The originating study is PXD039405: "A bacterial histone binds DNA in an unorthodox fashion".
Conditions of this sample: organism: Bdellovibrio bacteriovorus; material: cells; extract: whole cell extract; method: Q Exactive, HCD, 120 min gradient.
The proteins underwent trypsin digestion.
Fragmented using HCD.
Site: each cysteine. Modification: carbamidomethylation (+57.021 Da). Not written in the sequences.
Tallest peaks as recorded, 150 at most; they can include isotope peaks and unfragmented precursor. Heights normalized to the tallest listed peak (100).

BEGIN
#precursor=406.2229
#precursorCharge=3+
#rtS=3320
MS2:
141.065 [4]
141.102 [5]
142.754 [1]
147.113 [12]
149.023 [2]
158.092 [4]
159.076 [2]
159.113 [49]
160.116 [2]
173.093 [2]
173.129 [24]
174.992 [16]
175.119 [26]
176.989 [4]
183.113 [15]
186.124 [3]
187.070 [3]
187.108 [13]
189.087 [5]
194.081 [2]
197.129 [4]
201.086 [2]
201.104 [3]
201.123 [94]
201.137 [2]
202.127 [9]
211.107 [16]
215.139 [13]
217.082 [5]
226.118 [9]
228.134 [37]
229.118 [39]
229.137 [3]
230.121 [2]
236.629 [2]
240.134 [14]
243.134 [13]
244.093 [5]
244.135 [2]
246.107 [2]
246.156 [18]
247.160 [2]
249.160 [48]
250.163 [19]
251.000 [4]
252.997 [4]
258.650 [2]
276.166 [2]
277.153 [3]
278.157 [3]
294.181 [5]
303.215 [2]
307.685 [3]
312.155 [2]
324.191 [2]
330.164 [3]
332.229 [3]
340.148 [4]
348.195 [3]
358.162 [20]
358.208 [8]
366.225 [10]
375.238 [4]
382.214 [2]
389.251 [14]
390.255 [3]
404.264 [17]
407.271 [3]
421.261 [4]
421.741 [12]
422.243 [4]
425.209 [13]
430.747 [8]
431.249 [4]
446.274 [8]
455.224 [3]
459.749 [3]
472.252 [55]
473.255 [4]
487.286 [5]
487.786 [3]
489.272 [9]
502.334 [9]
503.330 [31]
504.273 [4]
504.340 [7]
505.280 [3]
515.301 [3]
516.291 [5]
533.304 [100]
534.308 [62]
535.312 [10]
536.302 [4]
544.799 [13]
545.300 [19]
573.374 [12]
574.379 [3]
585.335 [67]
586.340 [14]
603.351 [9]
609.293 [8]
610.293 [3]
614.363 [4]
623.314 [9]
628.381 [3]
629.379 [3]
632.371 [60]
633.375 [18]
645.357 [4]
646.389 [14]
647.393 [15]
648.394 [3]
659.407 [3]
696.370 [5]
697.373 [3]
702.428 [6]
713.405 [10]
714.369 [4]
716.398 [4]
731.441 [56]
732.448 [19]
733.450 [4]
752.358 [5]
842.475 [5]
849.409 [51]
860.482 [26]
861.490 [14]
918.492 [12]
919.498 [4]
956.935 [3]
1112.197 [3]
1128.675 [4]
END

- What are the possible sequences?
  GADLEVEVTRK 99%

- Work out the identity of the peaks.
  y1 = 147.113, b3 = 244.093, y2 = 303.215, y5-H2O 2+ = 307.685, internal-EVT-H2O = 312.155, internal-EVT = 330.164, internal-DLE-H2O = 340.148, internal-DLE = 358.162, y6 2+ = 366.225, y3 = 404.264, y7-H2O 2+ = 421.741, y7-H2O 2+ M+1 = 422.243, y7 2+ = 430.747, y7 2+ M+1 = 431.249, y8 2+ = 487.286, y8 2+ M+1 = 487.786, y4 = 503.330, y9 2+ = 544.799, y5-H2O = 614.363, y5 = 632.371, y5 M+1 = 633.375, y6 = 731.441, y6 M+1 = 732.448, y6 M+2 = 733.450, y7-H2O = 842.475, y7 = 860.482, y7 M+1 = 861.490

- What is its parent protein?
  Putative membrane protein (yvqG, Q6MHB4, Bdellovibrio bacteriovorus), residues 79 to 89.

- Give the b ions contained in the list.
  b3.

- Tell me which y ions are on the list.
  y1, y2, y3, y4, y5, y6, y7, y8 and y9.

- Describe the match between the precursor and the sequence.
  Calculation gives m/z 406.2226, hence an error of +0.8 ppm.